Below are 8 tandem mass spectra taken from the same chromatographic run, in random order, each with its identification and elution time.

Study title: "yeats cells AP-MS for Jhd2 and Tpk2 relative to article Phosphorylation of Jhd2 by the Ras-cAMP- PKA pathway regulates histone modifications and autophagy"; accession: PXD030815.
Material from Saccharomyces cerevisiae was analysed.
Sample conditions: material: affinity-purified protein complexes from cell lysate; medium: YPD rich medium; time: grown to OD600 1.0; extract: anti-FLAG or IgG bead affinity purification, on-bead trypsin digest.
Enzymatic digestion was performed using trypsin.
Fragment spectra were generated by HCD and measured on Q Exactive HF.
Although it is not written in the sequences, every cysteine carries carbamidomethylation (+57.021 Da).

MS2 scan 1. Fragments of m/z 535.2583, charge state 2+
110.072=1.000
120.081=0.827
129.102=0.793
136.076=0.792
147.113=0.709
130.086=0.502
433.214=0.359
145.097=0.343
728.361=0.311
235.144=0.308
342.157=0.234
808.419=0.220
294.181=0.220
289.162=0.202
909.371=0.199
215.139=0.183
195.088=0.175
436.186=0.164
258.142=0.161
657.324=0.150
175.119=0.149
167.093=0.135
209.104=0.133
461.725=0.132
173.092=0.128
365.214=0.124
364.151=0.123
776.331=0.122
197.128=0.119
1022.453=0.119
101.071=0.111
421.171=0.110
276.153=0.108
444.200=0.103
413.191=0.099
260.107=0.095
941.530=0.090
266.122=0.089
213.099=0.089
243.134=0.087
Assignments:
147.11: y1 +K
294.18: y2 +F
365.21: y3 +A
657.32: y5 +YE
728.36: y6 +A
433.21: y7^2 +H
461.73: y8^2 +G
342.16: b3 +FGH
413.19: b4 +A
776.33: b7 +YEA
129.10: y1-H2O
130.09: y1-NH3
167.09: int(GH-CO)
195.09: int(GH)
209.10: int(HA)
364.15: int(AYE)
110.07: Imm-H
120.08: Imm-F
136.08: Imm-Y
Match: FGHAYEAFK (almost certain, 99%)
Retention time: 12.1 min

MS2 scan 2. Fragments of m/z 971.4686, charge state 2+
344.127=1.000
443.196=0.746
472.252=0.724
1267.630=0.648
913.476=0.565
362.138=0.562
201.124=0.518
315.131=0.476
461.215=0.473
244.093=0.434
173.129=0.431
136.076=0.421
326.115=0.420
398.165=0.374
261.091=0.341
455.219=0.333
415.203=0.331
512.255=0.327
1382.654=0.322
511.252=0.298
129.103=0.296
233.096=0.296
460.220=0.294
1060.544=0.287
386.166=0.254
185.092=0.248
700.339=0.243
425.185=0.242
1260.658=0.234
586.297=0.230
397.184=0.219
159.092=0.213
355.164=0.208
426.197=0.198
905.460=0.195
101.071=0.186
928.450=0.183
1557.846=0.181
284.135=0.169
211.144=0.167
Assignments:
472.25: y4
586.30: y5 +N
700.34: y6 +N
928.45: y8 +DI
1267.63: y11 +PLE
1382.65: y12 +D
261.09: b2 +EM
362.14: b3 +T
129.10: y1-H2O
344.13: b3-H2O
443.20: b4-H2O
233.10: a2
173.13: int(TV-CO)
201.12: int(TV)
211.14: int(PL)
Match: EMTVVDPLEDINNPNNK (almost certain, 99%)
Retention time: 51.7 min

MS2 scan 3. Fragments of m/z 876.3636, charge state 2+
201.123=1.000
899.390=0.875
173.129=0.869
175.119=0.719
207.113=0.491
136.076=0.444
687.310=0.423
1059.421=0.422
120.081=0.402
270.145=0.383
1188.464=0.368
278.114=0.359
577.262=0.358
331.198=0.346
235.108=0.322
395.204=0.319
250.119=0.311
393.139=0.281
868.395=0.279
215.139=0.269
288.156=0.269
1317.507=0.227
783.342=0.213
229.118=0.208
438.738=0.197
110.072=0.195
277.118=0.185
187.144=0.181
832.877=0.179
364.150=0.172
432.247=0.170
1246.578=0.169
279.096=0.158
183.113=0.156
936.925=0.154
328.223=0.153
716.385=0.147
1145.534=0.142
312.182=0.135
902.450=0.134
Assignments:
175.12: y1 +R
395.20: y3 +GY
687.31: y5 +YE
899.39: y7 +PD
1059.42: y8 +C
1188.46: y9 +E
1317.51: y10 +E
201.12: b2 +SL
288.16: b3 +S
183.11: b2-H2O
270.15: b3-H2O
173.13: a2
207.11: int(SF-CO)
235.11: int(SF)
277.12: int(FE)
279.10: int(DY)
364.15: int(SFE)
120.08: Imm-F
136.08: Imm-Y
Match: SLSFEECPDYEGYR (almost certain, 99%)
Retention time: 32.7 min

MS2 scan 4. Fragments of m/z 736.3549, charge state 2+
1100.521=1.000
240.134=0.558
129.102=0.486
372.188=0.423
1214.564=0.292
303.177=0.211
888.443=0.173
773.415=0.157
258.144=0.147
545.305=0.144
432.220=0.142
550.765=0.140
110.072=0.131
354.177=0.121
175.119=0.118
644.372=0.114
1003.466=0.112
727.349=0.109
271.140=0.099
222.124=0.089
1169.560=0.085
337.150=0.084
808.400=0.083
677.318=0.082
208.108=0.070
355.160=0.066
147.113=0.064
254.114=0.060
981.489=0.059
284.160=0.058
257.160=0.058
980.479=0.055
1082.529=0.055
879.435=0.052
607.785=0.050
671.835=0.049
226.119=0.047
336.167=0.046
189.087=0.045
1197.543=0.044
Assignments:
175.12: y1 +R
303.18: y2 +Q
432.22: y3 +E
545.31: y4 +I
644.37: y5 +V
773.42: y6 +E
888.44: y7 +D
1003.47: y8 +D
1100.52: y9 +P
550.77: y9^2
1214.56: y10 +N
607.79: y10^2
671.84: y11^2 +K
258.14: b2 +EK
372.19: b3 +N
1197.54: y10-NH3
240.13: b2-H2O
354.18: b3-H2O
355.16: b3-NH3
727.35: prec-H2O^2
Match: EKNPDDEVIEQR (almost certain, 99%)
Retention time: 10.1 min

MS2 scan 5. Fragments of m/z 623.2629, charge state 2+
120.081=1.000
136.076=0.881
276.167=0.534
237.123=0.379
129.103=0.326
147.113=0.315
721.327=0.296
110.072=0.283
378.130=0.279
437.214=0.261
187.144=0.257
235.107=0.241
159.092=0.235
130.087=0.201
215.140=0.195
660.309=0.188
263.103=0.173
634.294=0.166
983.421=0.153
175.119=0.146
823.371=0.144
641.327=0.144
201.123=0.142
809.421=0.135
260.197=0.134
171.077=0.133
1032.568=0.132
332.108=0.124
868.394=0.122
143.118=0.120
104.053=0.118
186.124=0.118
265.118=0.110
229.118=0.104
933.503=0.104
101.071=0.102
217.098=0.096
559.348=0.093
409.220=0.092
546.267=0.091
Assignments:
175.12: y1 +R
276.17: y2 +T
634.29: y5 +WGD
721.33: y6 +S
868.39: y7 +F
983.42: y8 +D
263.10: b2 +FD
378.13: b3 +D
235.11: a2
120.08: Imm-F
159.09: Imm-W
Match: FDDFSWGDTR (almost certain, 99%)
Retention time: 35.8 min

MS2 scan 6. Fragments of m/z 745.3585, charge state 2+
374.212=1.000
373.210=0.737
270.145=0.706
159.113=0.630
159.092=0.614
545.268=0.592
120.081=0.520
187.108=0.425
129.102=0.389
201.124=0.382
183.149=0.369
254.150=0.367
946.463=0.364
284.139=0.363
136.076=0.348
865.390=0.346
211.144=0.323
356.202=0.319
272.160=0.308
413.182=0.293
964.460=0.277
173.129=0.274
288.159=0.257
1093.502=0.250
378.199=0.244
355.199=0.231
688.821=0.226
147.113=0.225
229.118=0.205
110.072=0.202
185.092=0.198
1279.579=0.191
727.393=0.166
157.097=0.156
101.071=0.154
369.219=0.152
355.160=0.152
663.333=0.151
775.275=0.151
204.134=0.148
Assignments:
147.11: y1 +K
204.13: y2 +G
378.20: y4 +SS
663.33: y7 +GEV
865.39: y9 +SD
964.46: y10 +V
1093.50: y11 +E
1279.58: y12 +W
688.82: y13^2 +P
211.14: b2 +LP
129.10: y1-H2O
187.11: y2-NH3
183.15: a2
413.18: int(PWE)
159.09: Imm-W
Match: LPWEVSDGEVSSGK (almost certain, 99%)
Retention time: 28.6 min

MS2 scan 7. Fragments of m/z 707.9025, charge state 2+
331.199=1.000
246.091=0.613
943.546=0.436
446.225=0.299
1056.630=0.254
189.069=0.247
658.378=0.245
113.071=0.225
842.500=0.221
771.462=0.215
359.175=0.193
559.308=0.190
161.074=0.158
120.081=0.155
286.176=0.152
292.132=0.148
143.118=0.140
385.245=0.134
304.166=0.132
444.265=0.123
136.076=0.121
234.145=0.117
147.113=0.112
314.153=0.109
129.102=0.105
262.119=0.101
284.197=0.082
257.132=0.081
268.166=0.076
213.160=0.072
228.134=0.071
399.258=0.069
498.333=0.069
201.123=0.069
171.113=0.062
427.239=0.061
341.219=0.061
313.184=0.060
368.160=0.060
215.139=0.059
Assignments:
147.11: y1 +K
234.15: y2 +S
331.20: y3 +P
446.23: y4 +D
559.31: y5 +I
658.38: y6 +V
771.46: y7 +I
842.50: y8 +A
943.55: y9 +T
1056.63: y10 +L
189.07: b2 +GM
246.09: b3 +G
359.18: b4 +L
129.10: y1-H2O
313.18: y3-H2O
161.07: a2
143.12: int(GL-CO)
171.11: int(GL)
213.16: int(IV)
215.14: int(LT)
268.17: int(LTA-H2O)
284.20: int(GLL)
286.18: int(LTA)
385.25: int(GLLT)
399.26: int(LLTA)
Match: GMGLLTAIVIDPSK (almost certain, 99%)
Retention time: 57.2 min

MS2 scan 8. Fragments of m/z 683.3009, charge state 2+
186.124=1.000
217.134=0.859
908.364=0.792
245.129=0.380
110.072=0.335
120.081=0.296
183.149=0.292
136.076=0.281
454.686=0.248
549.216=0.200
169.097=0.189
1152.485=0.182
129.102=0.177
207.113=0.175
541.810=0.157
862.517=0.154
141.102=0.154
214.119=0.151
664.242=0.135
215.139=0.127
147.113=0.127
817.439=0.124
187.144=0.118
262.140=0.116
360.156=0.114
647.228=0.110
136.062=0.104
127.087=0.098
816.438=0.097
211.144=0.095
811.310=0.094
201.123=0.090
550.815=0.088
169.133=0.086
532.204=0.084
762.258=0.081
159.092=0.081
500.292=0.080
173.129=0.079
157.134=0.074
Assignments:
147.11: y1 +K
262.14: y2 +D
549.22: y5 +GDD
664.24: y6 +D
811.31: y7 +F
908.36: y8 +P
454.69: y8^2
1152.49: y10 +PF
214.12: b2 +NV
129.10: y1-H2O
186.12: a2
217.13: int(PF-CO)
245.13: int(PF)
360.16: int(PFD)
532.20: int(PFDGD)
647.23: int(PFDGDD)
120.08: Imm-F
Match: NVPFPFDGDDDK (almost certain, 99%)
Retention time: 38.3 min